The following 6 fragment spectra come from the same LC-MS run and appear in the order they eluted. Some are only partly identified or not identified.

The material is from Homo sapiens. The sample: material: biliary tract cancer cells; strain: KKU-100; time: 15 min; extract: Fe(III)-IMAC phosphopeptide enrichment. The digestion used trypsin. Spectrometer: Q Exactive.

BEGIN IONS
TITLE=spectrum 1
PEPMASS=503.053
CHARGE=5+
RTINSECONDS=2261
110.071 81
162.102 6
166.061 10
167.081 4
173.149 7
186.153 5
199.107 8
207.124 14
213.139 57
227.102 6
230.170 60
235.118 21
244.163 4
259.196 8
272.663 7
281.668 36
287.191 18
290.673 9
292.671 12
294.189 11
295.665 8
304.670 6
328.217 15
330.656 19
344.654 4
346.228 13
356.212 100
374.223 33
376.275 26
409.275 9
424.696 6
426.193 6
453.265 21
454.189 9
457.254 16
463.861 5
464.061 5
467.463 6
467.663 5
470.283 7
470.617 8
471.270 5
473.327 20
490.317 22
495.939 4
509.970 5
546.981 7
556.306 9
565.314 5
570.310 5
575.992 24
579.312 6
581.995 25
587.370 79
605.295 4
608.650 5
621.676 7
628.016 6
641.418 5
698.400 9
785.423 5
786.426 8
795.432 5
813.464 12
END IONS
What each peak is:
356.212,b2-H3PO4
110.071,immonium H
587.370,y3
230.170,tag ion
376.275,y1
490.317,y2
453.265,b3-H3PO4
235.118,int(PH)
287.191,b1
207.124,int(PH-CO)
813.464,y5
294.189,y3++
698.400,y4-H2O
454.189,b2
259.196,a1
295.665,b4-H3PO4++
199.107,int(PE-CO)
227.102,int(PE)
426.193,a2
795.432,y10-H2O++
608.650,y12+++
344.654,b4++
Ranked matches:
#1 (tmt)-GS(ph)PHSEGGK(tmt)RS(ph)PEPNK(tmt), 70%
#2 (tmt)-GS(ph)PHS(ph)EGGK(tmt)RSPEPNK(tmt), 20%
#3 (tmt)-GSPHS(ph)EGGK(tmt)RS(ph)PEPNK(tmt), 5%
These differ only in where the modification sits.
Protein: Nuclear receptor corepressor 2 (NCOR2, Q9Y618) | Precursor neutral mass: 2510.229 Da

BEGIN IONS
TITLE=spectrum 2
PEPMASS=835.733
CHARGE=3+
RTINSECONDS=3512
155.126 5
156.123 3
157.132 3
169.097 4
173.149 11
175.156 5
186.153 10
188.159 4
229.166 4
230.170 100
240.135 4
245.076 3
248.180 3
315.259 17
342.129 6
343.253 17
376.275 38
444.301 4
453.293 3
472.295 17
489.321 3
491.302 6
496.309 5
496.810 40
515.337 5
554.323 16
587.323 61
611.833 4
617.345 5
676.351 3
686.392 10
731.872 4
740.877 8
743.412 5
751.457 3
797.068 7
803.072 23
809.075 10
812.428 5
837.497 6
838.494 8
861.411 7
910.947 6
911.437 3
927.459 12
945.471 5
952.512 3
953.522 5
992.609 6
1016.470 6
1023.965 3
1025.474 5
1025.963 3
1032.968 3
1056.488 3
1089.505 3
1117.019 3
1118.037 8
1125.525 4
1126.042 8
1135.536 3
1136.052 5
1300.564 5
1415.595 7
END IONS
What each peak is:
230.170,tag ion
587.323,b3
496.810,y5++
376.275,y1
803.072,precursor-H3PO4+++
343.253,b1
315.259,a1
472.295,b2
554.323,y6++
927.459,b7-H3PO4
686.392,b4
740.877,y9++
861.411,y12-H3PO4++
1415.595,b11-H3PO4
1016.470,b15-H3PO4++
491.302,y2
910.947,y13-H3PO4++
992.609,y5
743.412,b5
1300.564,b10-H3PO4
812.428,b6-H3PO4
617.345,int(DSGK(tmt))
731.872,y9-H2O++
444.301,a2
611.833,y7++
676.351,y8++
453.293,y4++
245.076,int(ED)
Ranked matches:
#1 (tmt)-IEDVGS(ph)DEEDDSGK(tmt)DK(tmt), 99%
Modified residues: a TMT 6/10/11-plex tag on the N-terminus, phosphorylation on S6, a TMT 6/10/11-plex tag on K14 and a TMT 6/10/11-plex tag on K16 | Bond coverage: 13 of 15 | Precursor neutral mass: 2504.177 Da

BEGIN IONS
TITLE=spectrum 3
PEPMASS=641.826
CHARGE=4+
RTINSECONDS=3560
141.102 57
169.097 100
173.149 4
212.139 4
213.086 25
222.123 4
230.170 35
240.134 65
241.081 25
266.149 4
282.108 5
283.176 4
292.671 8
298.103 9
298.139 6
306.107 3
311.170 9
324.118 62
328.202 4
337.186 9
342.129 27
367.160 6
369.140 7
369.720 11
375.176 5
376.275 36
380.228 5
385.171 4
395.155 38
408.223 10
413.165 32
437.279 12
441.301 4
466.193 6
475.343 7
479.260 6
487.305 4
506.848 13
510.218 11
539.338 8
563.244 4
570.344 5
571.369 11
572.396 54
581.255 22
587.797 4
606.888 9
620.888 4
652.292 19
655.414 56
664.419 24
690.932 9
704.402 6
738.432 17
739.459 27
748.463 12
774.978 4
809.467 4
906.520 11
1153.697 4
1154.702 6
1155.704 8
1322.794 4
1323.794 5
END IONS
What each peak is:
240.134,int(APA)
655.414,y8-H3PO4++
572.396,y3
376.275,y1
230.170,tag ion
413.165,b4-H3PO4
342.129,b3-H3PO4
739.459,y10-H3PO4++
241.081,b2-H3PO4
581.255,b6-H3PO4
652.292,b7-H3PO4
506.848,y5-H3PO4++
510.218,b5-H3PO4
571.369,y6-H3PO4++
408.223,int(PAAPA)
606.888,y7-H3PO4++
690.932,y9-H3PO4++
337.186,int(PAAP)
311.170,int(APAA)
475.343,y2
704.402,y8++
479.260,int(PAAPAA)
298.139,int(PAE)
266.149,int(PAP)
774.978,y11-H3PO4++
Ranked matches:
#1 (ac)-S(ph)ETAPAAPAAPAPAEK(tmt)T(ph)PVK(tmt), 60%
#2 (ac)-SET(ph)APAAPAAPAPAEK(tmt)T(ph)PVK(tmt), 35%
These differ only in where the modification sits.
Protein: Histone H1.4 (H1-4, P10412) | Precursor neutral mass: 2563.275 Da

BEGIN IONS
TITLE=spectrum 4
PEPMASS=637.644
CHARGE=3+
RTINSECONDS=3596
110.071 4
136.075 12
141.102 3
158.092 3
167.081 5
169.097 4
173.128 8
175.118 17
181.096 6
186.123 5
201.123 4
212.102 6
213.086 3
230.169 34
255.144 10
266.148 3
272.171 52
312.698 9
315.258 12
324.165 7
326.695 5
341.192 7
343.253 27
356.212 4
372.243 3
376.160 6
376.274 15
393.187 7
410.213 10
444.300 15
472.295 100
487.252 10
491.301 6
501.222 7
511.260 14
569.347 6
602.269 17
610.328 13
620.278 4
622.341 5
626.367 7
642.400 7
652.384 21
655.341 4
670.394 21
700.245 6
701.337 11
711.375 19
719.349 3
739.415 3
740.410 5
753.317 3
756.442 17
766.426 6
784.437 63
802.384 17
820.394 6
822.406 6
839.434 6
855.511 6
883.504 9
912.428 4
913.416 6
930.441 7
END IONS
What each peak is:
472.295,b2
784.437,b5
272.171,y2
230.169,tag ion
343.253,b1
652.384,b4-H2O
670.394,b4
756.442,a5
175.118,y1
802.384,y7-H3PO4
602.269,y5-H3PO4
444.300,a2
315.258,a1
701.337,y6-H3PO4
255.144,y2-NH3
883.504,b6
173.128,int(TV-CO)
341.192,y3-H3PO4
642.400,a4
930.441,y8-H3PO4
501.222,y4-H3PO4
569.347,b3
855.511,a6
700.245,y5
766.426,b5-H2O
201.123,int(TV)
158.092,y1-NH3
Ranked matches:
#1 (tmt)-LEPTNVQTVTC(cam)S(ph)PR, 99%
Modified residues: a TMT 6/10/11-plex tag on the N-terminus, carbamidomethylation on C11 and phosphorylation on S12 | Bond coverage: 9 of 13 | Protein: Cell division control protein 6 homolog (CDC6, Q99741) | Precursor neutral mass: 1909.910 Da

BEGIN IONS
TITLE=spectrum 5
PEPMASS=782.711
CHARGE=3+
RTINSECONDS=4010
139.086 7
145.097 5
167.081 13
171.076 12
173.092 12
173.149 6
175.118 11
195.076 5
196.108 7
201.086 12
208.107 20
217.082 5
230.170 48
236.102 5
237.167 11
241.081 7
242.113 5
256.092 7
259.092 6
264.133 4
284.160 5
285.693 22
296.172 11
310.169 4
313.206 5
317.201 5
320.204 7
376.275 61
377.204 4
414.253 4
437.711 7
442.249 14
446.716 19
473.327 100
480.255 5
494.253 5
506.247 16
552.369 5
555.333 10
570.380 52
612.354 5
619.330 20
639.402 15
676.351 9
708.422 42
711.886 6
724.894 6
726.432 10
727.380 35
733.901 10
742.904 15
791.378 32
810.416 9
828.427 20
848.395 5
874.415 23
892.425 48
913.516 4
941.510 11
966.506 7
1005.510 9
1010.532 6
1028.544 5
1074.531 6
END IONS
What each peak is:
473.327,y2
376.275,y1
570.380,y3
230.170,tag ion
892.425,b6
727.380,b5-CH4SO
791.378,b5
874.415,b6-H2O
285.693,y3++
619.330,b3
828.427,b6-CH4SO
506.247,b2
639.402,y4-H3PO4
442.249,b2-CH4SO
173.092,int(TA)
201.086,int(AE)
941.510,b7-CH4SO
237.167,y2++
726.432,y5-H3PO4
555.333,b3-CH4SO
1005.510,b7
676.351,b4
320.204,y4-H3PO4++
241.081,int(EE-H2O)
1074.531,b8-H2O
259.092,int(EE)
612.354,b4-CH4SO
145.097,int(TA-CO)
217.082,int(DT)
1028.544,b8-CH4SO
552.369,y3-H2O
377.204,b1
Ranked matches:
#1 (tmt)-M(ox)EIGDTLSTAEESS(ph)PPK(tmt), 98%
Modified residues: a TMT 6/10/11-plex tag on the N-terminus, oxidation on M1, phosphorylation on S14 and a TMT 6/10/11-plex tag on K17 | Bond coverage: 10 of 16 | Protein: Histone-lysine N-methyltransferase SETD2 (SETD2, Q9BYW2) | Precursor neutral mass: 2345.111 Da

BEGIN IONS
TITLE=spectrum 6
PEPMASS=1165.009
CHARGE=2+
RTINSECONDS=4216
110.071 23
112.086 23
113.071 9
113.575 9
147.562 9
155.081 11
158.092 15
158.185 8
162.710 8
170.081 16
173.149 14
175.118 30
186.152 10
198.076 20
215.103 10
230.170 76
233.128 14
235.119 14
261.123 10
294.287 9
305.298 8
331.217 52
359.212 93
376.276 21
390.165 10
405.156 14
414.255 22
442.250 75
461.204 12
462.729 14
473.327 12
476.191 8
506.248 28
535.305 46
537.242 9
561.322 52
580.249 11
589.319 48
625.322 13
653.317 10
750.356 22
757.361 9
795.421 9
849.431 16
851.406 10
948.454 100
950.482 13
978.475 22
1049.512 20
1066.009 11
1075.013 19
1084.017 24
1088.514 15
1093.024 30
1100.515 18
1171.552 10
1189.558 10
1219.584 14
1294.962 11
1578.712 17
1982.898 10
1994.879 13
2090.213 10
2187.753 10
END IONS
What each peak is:
948.454,y9
359.212,b1
230.170,tag ion
442.250,b2-CH4SO
331.217,a1
589.319,b3-CH4SO
175.118,y1
506.248,b2
112.086,immonium R-NH3
750.356,b4
978.475,b6-CH4SO
1049.512,y10
1578.712,y15-H3PO4
849.431,b5-CH4SO
158.092,y1-NH3
405.156,y3-NH3
1994.879,b16
625.322,a3
461.204,int(PYEA)
580.249,y5
653.317,b3
1189.558,y12-H3PO4
390.165,int(PYE)
851.406,y8
476.191,y4-NH3
Ranked matches:
#1 (tmt)-EM(ox)FPYEAS(ph)TPTGISASC(cam)R, 80%
#2 (tmt)-EM(ox)FPYEAST(ph)PTGISASC(cam)R, 15%
These differ only in where the modification sits.
Protein: Lamina-associated polypeptide 2, isoforms beta/gamma (TMPO, P42167) | Precursor neutral mass: 2328.003 Da